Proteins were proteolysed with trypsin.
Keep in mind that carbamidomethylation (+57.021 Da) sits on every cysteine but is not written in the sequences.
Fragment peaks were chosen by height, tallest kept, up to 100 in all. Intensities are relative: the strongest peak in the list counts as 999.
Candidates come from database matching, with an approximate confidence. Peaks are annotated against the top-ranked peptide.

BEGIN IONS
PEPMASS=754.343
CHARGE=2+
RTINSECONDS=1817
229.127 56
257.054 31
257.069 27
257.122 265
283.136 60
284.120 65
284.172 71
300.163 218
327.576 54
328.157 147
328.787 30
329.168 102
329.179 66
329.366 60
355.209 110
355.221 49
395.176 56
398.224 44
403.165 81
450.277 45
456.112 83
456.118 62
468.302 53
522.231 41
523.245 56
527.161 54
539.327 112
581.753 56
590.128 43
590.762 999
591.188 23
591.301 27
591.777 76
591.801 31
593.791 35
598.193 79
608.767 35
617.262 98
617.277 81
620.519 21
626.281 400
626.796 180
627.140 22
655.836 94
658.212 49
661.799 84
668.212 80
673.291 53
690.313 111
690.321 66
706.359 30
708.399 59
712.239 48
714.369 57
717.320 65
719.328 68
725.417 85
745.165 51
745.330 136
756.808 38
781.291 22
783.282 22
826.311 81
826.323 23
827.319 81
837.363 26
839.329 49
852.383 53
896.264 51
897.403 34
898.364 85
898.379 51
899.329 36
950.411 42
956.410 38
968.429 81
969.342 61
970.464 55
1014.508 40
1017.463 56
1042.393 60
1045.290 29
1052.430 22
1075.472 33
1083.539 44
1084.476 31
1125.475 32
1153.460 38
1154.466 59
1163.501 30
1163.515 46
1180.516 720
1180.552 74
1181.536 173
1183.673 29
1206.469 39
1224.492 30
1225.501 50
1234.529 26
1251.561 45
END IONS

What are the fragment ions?
229.127 is a(4); 257.122 is b(4); 284.172 is y(2); 328.157 is b(5); 355.209 is y(3); 456.118 is int(PDY[+79.9663]); 468.302 is y(4); 522.231 is b(7)-H2O; 539.327 is y(5); 581.753 is y(9)-H2O^2; 590.762 is y(9)^2; 617.277 is y(10)-H2O^2; 626.281 is y(10)^2; 661.799 is y(11)^2; 690.313 is y(12)^2; 725.417 is y(6); 745.330 is p-H2O^2; 783.282 is b(8); 826.311 is int(PDY[+79.9663]WAL); 827.319 is int(PDY[+79.9663]WAL) M+1; 968.429 is y(7); 969.342 is b(9); 1125.475 is a(11); 1153.460 is b(11); 1163.501 is y(9)-NH3; 1180.516 is y(9); 1224.492 is b(12); 1234.529 is y(10)-NH3; 1251.561 is y(10)

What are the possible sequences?
#1 AGGAAPDY[+79.9663]WALAHK, probability 99%

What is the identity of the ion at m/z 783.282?
It is b(8) at m/z 783.282: the first 8 residues (AGGAAPDY), charge 1+.

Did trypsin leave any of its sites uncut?
No site was missed.

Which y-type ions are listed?
y2, y3, y4, y5, y6, y7, y9, y10, y11 and y12.